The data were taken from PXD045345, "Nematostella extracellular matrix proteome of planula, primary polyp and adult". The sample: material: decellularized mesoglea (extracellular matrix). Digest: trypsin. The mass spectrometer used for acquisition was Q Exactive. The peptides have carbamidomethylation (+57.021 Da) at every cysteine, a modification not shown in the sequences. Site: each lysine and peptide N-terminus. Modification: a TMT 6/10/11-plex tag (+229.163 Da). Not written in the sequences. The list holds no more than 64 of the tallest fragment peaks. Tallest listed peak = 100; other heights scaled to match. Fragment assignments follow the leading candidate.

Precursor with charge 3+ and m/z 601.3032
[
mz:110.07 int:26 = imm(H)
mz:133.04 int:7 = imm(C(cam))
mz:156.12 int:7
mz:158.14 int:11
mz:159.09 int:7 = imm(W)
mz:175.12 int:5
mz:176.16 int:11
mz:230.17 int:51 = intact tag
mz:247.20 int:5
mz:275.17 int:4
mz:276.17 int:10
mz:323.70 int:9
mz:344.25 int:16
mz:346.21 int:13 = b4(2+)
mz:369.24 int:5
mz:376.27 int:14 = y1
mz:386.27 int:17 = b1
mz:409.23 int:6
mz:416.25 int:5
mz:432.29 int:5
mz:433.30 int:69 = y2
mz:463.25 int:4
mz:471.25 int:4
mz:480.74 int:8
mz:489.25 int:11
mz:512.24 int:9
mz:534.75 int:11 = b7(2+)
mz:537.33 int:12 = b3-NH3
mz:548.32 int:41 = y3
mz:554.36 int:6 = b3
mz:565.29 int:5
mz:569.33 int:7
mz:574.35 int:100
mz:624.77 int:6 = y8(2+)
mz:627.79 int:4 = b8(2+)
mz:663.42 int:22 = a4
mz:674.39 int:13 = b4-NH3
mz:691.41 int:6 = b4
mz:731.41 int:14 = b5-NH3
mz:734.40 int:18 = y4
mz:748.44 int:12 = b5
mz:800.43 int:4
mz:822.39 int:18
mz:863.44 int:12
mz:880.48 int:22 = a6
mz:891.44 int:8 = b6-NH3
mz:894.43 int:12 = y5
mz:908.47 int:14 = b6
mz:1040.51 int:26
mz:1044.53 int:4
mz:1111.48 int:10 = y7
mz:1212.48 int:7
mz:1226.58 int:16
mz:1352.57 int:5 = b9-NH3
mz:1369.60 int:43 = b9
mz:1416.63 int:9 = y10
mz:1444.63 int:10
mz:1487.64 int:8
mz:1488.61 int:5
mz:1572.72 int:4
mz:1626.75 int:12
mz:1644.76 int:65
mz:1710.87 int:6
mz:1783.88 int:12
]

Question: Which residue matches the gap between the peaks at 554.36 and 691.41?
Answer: For a gap of 137.05, the match is histidine (H), with residue mass 137.06.

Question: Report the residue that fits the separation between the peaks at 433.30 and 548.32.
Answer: The residue matching the gap of 115.02 is aspartate (D), residue mass 115.03.

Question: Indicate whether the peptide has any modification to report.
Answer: The answer is no.

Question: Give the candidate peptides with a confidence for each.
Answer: RPAHGCCWDGK
Assignment confidence: 99%

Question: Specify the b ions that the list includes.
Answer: b1, b3, b4, b5, b6, b7, b8 and b9.

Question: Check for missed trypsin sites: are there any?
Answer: Zero missed sites.

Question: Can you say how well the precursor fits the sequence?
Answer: Error -2.2 ppm vs. calculated m/z 601.3045.